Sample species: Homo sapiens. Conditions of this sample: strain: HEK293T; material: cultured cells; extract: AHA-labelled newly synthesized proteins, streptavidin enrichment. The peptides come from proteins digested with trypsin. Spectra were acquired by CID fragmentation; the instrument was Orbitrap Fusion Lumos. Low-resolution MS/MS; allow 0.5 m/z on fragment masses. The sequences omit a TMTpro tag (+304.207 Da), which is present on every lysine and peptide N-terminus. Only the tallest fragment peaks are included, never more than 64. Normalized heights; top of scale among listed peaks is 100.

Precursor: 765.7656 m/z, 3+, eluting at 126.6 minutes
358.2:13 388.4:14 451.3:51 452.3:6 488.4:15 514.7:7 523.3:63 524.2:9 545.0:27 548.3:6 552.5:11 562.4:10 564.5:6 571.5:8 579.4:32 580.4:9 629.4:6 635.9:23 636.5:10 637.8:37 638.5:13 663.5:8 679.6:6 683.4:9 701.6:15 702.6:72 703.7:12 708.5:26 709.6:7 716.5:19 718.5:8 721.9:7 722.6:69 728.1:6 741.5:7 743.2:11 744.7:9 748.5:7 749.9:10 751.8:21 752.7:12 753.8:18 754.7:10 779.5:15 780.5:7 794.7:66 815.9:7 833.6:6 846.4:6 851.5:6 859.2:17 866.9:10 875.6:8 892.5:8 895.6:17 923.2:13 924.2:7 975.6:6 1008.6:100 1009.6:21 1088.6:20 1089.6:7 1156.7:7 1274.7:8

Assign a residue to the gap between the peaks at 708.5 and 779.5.
Observed 71.0, residue mass 71.0, matched to alanine (A).

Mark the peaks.
y1 (451.3), y2 (579.4), y3 (708.5), y4 (779.5), y5 (892.5), b5 (718.5), b6 (846.4), b7 (975.6), b7++ (488.4), b8 (1088.6), b8++ (545.0), b9 (1274.7), b9++ (637.8), b10++ (702.6), b12++ (794.7), b13++ (859.2), b14++ (923.2), y2-NH3 (562.4), y5-NH3 (875.6), y9-H2O++ (716.5), y12-H2O++ (851.5), y1 M+1 (452.3), y2 M+1 (580.4), y3 M+1 (709.6), b8 M+1 (1089.6)

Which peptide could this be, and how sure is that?
SLAAAQELWELAEQK
Est. probability: 99%